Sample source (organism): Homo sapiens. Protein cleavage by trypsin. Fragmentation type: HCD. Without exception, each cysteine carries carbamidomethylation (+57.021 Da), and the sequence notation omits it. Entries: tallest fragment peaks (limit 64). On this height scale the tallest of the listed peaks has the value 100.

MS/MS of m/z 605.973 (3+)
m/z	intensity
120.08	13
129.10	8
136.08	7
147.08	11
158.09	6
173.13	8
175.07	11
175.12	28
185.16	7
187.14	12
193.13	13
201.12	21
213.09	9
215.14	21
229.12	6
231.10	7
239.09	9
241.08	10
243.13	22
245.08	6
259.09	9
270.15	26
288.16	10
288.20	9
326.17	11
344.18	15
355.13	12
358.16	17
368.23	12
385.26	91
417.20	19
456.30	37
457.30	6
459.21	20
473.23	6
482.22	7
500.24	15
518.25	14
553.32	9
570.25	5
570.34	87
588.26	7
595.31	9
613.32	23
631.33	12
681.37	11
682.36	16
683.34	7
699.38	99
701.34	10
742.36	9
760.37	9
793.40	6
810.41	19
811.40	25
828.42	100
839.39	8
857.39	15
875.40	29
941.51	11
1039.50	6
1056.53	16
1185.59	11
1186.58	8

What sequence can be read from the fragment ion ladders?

The precursor sits at m/z 605.973 with charge 3+, so the neutral mass is 1814.897 Da.

From a start of water plus a proton (19.018), the y ions read from the C-terminal end:
y1 175.12: +156.10 = R
y2 288.20: +113.08 = L/I
y3 385.26: +97.06 = P
y5 570.34: +185.08 = a gap consistent with A + N, or G + Q
y6 699.38: +129.04 = E
y7 828.42: +129.04 = E
y8 941.51: +113.09 = L/I
y9 1056.53: +115.02 = D
Taking the last y ion from MH+ leaves 759.37 = a gap of unknown composition

We read the b series from the N-terminus, starting from a proton (1.007):
b2 175.07: +174.06 = tentatively S + S
b3 288.16: +113.09 = L/I
b4 417.20: +129.04 = E
b5 518.25: +101.05 = T
b6 631.33: +113.08 = L/I
b7 760.37: +129.04 = E
b8 875.40: +115.03 = D

These singly charged ions give only part of the sequence: {174.06}LETLEDLEE{185.08}PLR. L stands for leucine or isoleucine, which have the same mass.

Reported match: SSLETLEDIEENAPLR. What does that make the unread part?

174.06 = SS (calculated 174.064)
185.08 = NA (calculated 185.080)
Its calculated mass is 1814.890 Da, and the precursor gives 1814.897.

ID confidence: near certain
Matched peaks: y7 at 828.42 | y6 at 699.38 | y3 at 385.26 | y5 at 570.34 | b8 at 875.40 | y1 at 175.12 | b3-H2O at 270.15 | y7-NH3 at 811.40 | b6-H2O at 613.32 | internal-LE at 243.13 | internal-SL at 201.12 | internal-TL at 215.14 | internal-TLED at 459.21 | y7-H2O at 810.41 | b4 at 417.20 | internal-LED at 358.16 | y6-NH3 at 682.36 | y9 at 1056.53 | b5-H2O at 500.24 | internal-LET at 344.18 | b8-H2O at 857.39 | b5 at 518.25 | y3²⁺ at 193.13 | b6 at 631.33 | y3-NH3 at 368.23 | internal-TL-CO at 187.14 | b2 at 175.07 | internal-LET-H2O at 326.17 | y8 at 941.51 | y6-H2O at 681.37 | a2 at 147.08 | b3 at 288.16 | internal-EE-H2O at 241.08 | b7 at 760.37 | y2 at 288.20 | internal-EE at 259.09 | internal-ET-H2O at 213.09 | b7-H2O at 742.36 | internal-SL-CO at 173.13 | internal-ET at 231.10 | y9-NH3 at 1039.50 | internal-DI at 229.12 | internal-ED at 245.08 | internal-ETLE at 473.23 | y1-NH3 at 158.09